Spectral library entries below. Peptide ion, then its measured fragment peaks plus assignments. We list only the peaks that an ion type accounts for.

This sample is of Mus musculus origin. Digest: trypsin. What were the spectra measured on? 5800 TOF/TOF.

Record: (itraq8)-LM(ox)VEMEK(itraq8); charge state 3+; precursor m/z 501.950
[390.302] 0.14 a1
[418.298] 1.00 b1
[451.313] 0.18 y1
[565.330] 0.40 b2
[580.359] 0.16 y2
[600.398] 0.11 b3-CH4SO
[664.394] 0.06 b3
[711.397] 0.18 y3
[822.442] 0.07 y4-H2O
Confidence: almost certain, 99%

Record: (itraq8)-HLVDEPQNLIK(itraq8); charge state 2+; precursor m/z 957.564
[110.072] 0.06 immonium H
[442.268] 0.01 b1
[451.313] 0.05 y1
[555.357] 0.02 b2
[564.398] 0.01 y2
[654.420] 0.04 b3
[769.452] 0.05 b4
[898.502] 0.01 b5
[1016.655] 0.03 y6
[1145.682] 0.01 y7
[1914.122] 1.00 precursor
Confidence: almost certain, 99%